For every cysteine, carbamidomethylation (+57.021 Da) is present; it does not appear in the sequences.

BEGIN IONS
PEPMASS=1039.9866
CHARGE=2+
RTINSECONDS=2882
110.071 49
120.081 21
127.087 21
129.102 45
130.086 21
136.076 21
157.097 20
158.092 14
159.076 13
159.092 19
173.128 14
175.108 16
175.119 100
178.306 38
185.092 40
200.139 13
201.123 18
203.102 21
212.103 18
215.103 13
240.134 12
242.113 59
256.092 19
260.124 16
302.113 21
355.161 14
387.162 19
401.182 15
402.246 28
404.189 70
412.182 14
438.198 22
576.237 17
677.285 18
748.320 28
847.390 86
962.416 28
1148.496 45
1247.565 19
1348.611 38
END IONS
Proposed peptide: TTGVDGTVTVWDVATGDNDR (0.99)
Mods: none
Formula: C86H135N25O35
Precursor error: +1.6 ppm
Share of listed intensity explained: 72%
Backbone bonds with an ion: 12 of 19
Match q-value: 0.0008
Taxon: Scylla paramamosain
Measured neutral mass: 2077.959 Da
Peptide ends: one end was not made by the enzyme
Residues whose order the peaks leave open: V4-V8, G16-D17, N18-D19
Marked peaks: 175.119 -> y1, 404.189 -> y3, 576.237 -> y5, 677.285 -> y6, 748.320 -> y7, 847.390 -> y8, 962.416 -> y9, 1148.496 -> y10, 1247.565 -> y11, 1348.611 -> y12, 203.102 -> b2, 260.124 -> b3, 158.092 -> y1-NH3, 387.162 -> y3-NH3, 185.092 -> b2-H2O, 242.113 -> b3-H2O, 175.108 -> a2, 129.102 -> int(GV-CO), 157.097 -> int(GV), 159.076 -> int(TG), 173.128 -> int(TV-CO), 201.123 -> int(TV), 215.103 -> int(VD), 302.113 -> int(WD), 401.182 -> int(VWD), 159.092 -> immonium W

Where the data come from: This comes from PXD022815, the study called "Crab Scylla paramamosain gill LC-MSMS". The sample material stems from Scylla paramamosain. The protein sample was treated with trypsin for digestion. Spectra were acquired by HCD fragmentation; the instrument was Orbitrap Fusion Lumos.